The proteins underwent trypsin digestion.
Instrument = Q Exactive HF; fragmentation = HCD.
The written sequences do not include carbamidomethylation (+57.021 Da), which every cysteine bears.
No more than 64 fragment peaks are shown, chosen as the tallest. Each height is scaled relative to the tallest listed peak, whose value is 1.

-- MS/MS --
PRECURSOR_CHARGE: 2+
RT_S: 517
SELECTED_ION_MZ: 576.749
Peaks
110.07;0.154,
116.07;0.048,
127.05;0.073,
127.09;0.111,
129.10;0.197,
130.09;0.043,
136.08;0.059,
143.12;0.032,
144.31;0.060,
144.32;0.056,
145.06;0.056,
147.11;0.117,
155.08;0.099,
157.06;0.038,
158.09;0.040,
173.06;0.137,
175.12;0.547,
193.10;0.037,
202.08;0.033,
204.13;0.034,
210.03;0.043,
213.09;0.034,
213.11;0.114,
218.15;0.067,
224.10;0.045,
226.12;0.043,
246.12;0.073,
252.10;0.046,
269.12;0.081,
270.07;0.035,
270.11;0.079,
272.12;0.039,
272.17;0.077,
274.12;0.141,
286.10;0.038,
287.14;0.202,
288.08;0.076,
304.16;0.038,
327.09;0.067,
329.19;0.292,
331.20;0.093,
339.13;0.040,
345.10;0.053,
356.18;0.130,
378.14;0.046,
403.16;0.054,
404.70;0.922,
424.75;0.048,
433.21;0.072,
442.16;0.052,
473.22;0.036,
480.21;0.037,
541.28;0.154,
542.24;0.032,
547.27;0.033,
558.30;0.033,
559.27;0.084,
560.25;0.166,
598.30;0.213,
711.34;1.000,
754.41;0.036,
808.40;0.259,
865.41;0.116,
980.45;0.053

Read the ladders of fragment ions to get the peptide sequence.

With a charge of 2+, the precursor at m/z 576.749 amounts to 1151.483 Da as a neutral molecule.

y series, reading in from the C-terminus, initial value water plus a proton (19.018):
y1 175.12: +156.10 = R
y2 272.17: +97.05 = P
y3 329.19: +57.02 = G
y5 541.28: +212.09 = a gap, perhaps D + P
y6 598.30: +57.02 = G
y7 711.34: +113.04 = P(+15.99)
y8 808.40: +97.06 = P
y9 865.41: +57.01 = G
y10 980.45: +115.04 = D
Mass difference, last y ion to MH+: 172.04 = a gap, perhaps D + G

Start at 1.007 (a proton) and follow the b series from the N-terminus:
b2 173.06: +172.05 = a gap, perhaps D + G
b3 288.08: +115.02 = D
b4 345.10: +57.02 = G
b5 442.16: +97.06 = P

Partial sequence: [172.05]DGPP[Oxidation]G[212.09]GPR.

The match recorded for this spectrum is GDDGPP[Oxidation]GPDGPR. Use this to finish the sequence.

Gap 172.05 -> GD (172.048)
Gap 212.09 -> PD (212.080)
Total: 1151.484 Da calculated, 1151.483 Da from the precursor.

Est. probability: 90%
Labelled peaks: 175.12 (y1) | 272.17 (y2) | 329.19 (y3) | 541.28 (y5) | 598.30 (y6) | 711.34 (y7) | 356.18 (y7++) | 808.40 (y8) | 404.70 (y8++) | 865.41 (y9) | 433.21 (y9++) | 980.45 (y10) | 173.06 (b2) | 288.08 (b3) | 345.10 (b4) | 442.16 (b5) | 158.09 (y1-NH3) | 270.07 (b3-H2O) | 327.09 (b4-H2O) | 145.06 (a2) | 127.09 (int GP-CO) | 155.08 (int GP) | 213.09 (int PD) | 270.11 (int DGP) | 480.21 (int PP[Oxidation]GPD)